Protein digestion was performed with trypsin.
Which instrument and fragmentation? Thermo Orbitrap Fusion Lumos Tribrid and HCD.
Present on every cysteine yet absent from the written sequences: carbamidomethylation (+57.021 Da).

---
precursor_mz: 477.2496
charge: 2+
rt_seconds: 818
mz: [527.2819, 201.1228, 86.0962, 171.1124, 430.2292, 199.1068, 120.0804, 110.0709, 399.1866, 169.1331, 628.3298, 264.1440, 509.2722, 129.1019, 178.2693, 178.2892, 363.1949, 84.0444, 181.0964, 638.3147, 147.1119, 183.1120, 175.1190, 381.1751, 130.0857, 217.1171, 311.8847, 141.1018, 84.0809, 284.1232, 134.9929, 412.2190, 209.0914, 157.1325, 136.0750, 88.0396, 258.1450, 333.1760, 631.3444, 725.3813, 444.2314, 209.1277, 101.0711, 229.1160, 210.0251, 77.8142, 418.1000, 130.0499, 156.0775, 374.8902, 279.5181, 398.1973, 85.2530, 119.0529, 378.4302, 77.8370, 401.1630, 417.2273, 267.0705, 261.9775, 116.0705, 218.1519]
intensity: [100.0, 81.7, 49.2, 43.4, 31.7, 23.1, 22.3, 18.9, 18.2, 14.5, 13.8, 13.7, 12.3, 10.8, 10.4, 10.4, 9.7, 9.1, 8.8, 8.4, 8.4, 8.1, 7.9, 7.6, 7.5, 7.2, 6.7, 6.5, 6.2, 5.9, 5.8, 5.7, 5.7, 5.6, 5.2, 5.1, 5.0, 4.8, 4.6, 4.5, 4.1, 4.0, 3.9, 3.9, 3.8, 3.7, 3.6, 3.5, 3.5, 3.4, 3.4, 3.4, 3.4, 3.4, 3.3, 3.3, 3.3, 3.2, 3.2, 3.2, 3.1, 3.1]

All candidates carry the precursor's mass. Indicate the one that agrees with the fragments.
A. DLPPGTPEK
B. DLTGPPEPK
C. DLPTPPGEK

Answer: C

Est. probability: 0.99
Ions assigned: y1 at 147.1119; y3 at 333.1760; y4 at 430.2292; y5 at 527.2819; y5^2 at 264.1440; y6 at 628.3298; y7 at 725.3813; y7^2 at 363.1949; b2 at 229.1160; y1-H2O at 129.1019; y1-NH3 at 130.0857; y2-H2O at 258.1450; y4-H2O at 412.2190; y5-H2O at 509.2722; a1 at 88.0396; a2 at 201.1228; int PT-CO at 171.1124; int PT-H2O at 181.0964; int PT at 199.1068; int PGE at 284.1232; int PPGE at 381.1751; imm(E-H2O) at 84.0444; imm(K-NH3) at 84.0809; imm(L/I) at 86.0962